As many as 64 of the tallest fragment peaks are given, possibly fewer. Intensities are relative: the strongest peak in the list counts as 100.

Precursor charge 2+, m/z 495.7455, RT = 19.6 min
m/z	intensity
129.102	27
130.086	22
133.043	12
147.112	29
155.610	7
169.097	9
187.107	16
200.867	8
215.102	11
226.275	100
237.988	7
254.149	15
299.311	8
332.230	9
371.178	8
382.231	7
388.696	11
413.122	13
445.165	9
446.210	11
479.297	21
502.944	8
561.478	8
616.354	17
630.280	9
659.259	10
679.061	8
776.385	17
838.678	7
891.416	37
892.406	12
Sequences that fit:
1. VDC[Carbamidomethyl]HFGKK - 0.99
Chemical formula: C43H67N13O12S
Explained intensity: 55%
Backbone bonds with an ion: 6 of 7
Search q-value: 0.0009
Protein: Large ribosomal subunit protein uL6 alpha-beta domain-containing protein (CHLRE_12g494050v5, A8JDP4)
Taxon: Chlamydomonas reinhardtii
Precursor neutral mass: 989.476 Da
Marked peaks:
147.112  y1 +K
332.230  y3 +GK
479.297  y4 +F
616.354  y5 +H
776.385  y6 +C[Carbamidomethyl]
388.696  y6++
891.416  y7 +D
446.210  y7++
215.102  b2 +VD
659.259  b5 +C[Carbamidomethyl]HF
129.102  y1-H2O
130.086  y1-NH3
187.107  a2
413.122  internal-DC[Carbamidomethyl]H
445.165  internal-C[Carbamidomethyl]HF
133.043  C(cam) immonium

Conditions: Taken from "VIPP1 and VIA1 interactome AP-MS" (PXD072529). Organisms in this study: Synechocystis sp. PCC 6803 and Chlamydomonas reinhardtii. Sample conditions: extract: co-immunoprecipitation eluate, in-gel trypsin digest. Proteolytic enzyme: trypsin. Fragmentation: HCD.